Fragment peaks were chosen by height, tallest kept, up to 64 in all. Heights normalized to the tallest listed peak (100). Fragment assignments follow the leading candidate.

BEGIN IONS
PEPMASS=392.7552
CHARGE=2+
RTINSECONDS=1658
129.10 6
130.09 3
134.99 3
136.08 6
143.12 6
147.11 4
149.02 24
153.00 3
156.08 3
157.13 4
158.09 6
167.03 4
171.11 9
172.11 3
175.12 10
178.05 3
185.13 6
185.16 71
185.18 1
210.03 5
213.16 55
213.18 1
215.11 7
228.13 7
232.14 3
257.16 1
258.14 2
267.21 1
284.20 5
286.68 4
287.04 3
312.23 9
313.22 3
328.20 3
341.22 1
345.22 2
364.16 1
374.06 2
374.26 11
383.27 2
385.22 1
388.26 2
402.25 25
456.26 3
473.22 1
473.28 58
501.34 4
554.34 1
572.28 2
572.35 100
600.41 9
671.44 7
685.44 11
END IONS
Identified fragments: 175.12 is y(1) +R, 232.14 is y(2) +G, 345.22 is y(3) +L, 402.25 is y(4) +G, 473.28 is y(5) +A, 572.35 is y(6) +V, 286.68 is y(6)^2+, 685.44 is y(7) +L, 213.16 is b(2) +VL, 312.23 is b(3) +V, 383.27 is b(4) +A, 158.09 is y(1)-17, 215.11 is y(2)-17, 328.20 is y(3)-17, 385.22 is y(4)-17, 456.26 is y(5)-17, 185.16 is a(2), 143.12 is int VA-28, 171.11 is int VA, 228.13 is int VAG, 284.20 is int LVA, 341.22 is int LVAG
Call: VLVAGLGR
Probability correct: 99%
Runners-up: none close
Mods: none
Theoretical neutral mass: 783.4967 Da
Intensity explained: 75%
Backbone bonds with an ion: 7 of 7
Protein match: Small ribosomal subunit protein uS12 (rps23, Q55A19)
Location: 100-107
Organism: Dictyostelium discoideum
Measured neutral mass: 783.496 Da

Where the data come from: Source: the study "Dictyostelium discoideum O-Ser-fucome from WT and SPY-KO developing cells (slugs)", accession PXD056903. Sample from Dictyostelium discoideum. Sample details: strain: AX3; genotype: wild type; treatment: immunoprecipitation with anti-O-Ser-fucose antibody; extract: anti-FOS immunoprecipitate. Digestion enzyme: trypsin. Tandem mass spectra were obtained on Q Exactive Plus by means of HCD fragmentation.